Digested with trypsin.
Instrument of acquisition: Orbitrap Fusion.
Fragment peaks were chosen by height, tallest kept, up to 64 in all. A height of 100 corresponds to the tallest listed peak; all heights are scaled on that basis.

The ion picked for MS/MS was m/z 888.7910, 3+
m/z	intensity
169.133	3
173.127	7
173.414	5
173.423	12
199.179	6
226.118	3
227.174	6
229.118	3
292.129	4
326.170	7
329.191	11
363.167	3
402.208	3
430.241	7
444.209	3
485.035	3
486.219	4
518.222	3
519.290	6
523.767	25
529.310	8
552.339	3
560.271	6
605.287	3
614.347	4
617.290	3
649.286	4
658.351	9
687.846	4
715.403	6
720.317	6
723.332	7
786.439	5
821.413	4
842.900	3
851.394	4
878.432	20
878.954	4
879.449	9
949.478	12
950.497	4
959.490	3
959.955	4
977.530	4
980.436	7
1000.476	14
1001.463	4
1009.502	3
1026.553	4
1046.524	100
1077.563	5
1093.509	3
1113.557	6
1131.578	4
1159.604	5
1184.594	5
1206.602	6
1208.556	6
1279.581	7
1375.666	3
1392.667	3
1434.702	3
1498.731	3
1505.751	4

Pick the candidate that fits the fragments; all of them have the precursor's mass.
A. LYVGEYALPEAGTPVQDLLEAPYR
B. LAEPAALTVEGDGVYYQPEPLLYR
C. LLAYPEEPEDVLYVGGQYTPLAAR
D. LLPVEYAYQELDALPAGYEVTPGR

D; LLPVEYAYQELDALPAGYEVTPGR.

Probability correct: 0.99
Explained peaks:
a2	199.18
int. PAG	226.12
b2	227.17
int. VE	229.12
int. YQ	292.13
int. PVE	326.17
y3	329.19
int. AYQ	363.17
y7-H2O(2+)	402.21
y4	430.24
int. QELD	486.22
int. PAGYE	518.22
y10(2+)	523.77
y5	529.31
b5	552.34
int. PVEYA	560.27
int. PAGYEV	617.29
y6	658.35
b6	715.40
int. PVEYAY	723.33
b7	786.44
y7	821.41
y8	878.43
y9	949.48
y10	1046.52
b9	1077.56
y11	1159.60
b10	1206.60
b12	1434.70
b13	1505.75